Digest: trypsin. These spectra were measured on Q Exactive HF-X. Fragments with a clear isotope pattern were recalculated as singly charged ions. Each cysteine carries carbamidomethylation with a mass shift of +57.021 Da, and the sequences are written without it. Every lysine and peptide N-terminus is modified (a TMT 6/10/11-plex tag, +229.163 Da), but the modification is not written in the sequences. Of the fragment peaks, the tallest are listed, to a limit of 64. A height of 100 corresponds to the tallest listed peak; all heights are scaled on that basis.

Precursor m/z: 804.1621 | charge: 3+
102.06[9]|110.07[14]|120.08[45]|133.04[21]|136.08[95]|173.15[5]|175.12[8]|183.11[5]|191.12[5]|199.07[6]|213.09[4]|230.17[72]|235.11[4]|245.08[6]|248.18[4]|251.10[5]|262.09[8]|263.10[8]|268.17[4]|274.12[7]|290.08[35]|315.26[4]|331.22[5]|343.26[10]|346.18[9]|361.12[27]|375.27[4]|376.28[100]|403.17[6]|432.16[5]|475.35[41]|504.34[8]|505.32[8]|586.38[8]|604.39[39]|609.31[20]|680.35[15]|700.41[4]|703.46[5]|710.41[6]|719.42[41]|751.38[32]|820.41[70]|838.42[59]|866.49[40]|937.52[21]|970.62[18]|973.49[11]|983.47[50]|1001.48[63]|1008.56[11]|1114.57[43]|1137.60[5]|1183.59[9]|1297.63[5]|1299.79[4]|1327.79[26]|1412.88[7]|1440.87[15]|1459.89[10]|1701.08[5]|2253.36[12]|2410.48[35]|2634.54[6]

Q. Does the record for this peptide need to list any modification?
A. None.

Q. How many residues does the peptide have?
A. 15 residues long.

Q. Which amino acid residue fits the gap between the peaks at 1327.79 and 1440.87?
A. Delta = 113.08; match: leucine or isoleucine (L/I) (residue mass 113.08).

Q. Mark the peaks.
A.
* 376.28 = y1+
* 505.32 = y2+
* 604.39 = y3+
* 703.46 = y4+
* 970.62 = y7+
* 1701.08 = y11+
* 343.26 = b1+
* 710.41 = b4+
* 1327.79 = b7+
* 1440.87 = b8+
* 586.38 = y3-H2O+
* 315.26 = a1+
* 1299.79 = a7+
* 1412.88 = a8+
* 2410.48 = precursor+
* 268.17 = internal-PAV
* 102.06 = imm E
* 120.08 = imm F
* 136.08 = imm Y
* 230.17 = tag ion

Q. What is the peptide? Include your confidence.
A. LYGFPYKIPAVVVEK
P(correct): 99%
Other possibilities: nothing close

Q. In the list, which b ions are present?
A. b1, b4, b7 and b8.

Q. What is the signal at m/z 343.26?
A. The ion at m/z 343.26 is b1+, corresponding to the first residue (L), charge 1+.

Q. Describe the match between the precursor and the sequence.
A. The computed m/z is 804.1621; the error is therefore 0.0 ppm.

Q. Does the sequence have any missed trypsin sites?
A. Total missed: 1 (after K7).